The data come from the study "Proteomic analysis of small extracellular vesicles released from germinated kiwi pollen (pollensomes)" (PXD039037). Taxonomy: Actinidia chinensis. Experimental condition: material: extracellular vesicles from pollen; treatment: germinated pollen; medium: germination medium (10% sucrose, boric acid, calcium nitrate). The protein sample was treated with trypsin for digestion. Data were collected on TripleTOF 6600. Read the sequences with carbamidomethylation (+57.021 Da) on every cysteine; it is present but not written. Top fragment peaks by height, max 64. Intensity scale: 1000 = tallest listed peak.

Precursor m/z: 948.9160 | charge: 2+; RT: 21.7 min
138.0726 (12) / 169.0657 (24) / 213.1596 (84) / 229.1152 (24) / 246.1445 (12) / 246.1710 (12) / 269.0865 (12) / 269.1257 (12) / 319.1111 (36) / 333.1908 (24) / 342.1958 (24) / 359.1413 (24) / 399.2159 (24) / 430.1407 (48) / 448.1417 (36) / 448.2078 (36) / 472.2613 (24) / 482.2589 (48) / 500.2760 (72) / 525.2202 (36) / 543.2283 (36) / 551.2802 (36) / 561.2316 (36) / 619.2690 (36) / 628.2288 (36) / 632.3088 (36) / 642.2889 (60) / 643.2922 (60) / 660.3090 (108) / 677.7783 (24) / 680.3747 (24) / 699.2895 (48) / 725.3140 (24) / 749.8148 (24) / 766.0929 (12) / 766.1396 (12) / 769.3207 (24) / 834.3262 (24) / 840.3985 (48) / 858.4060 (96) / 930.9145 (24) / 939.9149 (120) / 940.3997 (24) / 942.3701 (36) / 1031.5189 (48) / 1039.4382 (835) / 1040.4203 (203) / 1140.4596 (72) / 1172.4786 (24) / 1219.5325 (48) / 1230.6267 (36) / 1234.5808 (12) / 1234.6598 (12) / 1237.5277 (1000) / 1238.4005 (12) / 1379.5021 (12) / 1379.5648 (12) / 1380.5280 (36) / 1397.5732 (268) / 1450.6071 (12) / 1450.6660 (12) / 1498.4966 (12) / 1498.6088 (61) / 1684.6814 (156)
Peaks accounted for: 333.1908: y3 +SAR, 448.2078: y4 +D, 725.3140: y6 +NY, 942.3701: y8 +GC, 1039.4382: y9 +P, 1140.4596: y10 +T, 1237.5277: y11 +P, 619.2690: y11++, 1397.5732: y12 +C, 699.2895: y12++, 1498.6088: y13 +T, 749.8148: y13++, 1684.6814: y15 +EG, 213.1596: b2 +LV, 342.1958: b3 +E, 399.2159: b4 +G, 500.2760: b5 +T, 660.3090: b6 +C, 858.4060: b8 +PT, 1219.5325: y11-H2O, 1379.5648: y12-H2O, 1380.5280: y12-NH3, 769.3207: y14-H2O++, 834.3262: y15-NH3++, 482.2589: b5-H2O, 642.2889: b6-H2O, 840.3985: b8-H2O, 632.3088: a6, 939.9149: p-H2O++, 940.3997: p-NH3++, 359.1413: internal TCP
Sequence: LVEGTCPTPGCNYDSAR
Conf.: almost certain
Chemical formula: C77H121N23O29S2 | Precursor mass error: +1.7 ppm | Cleavages seen: 11 of 16 | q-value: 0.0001 | Order taken from the database: L1-V2, G10-C11, N12-Y13, S15-R17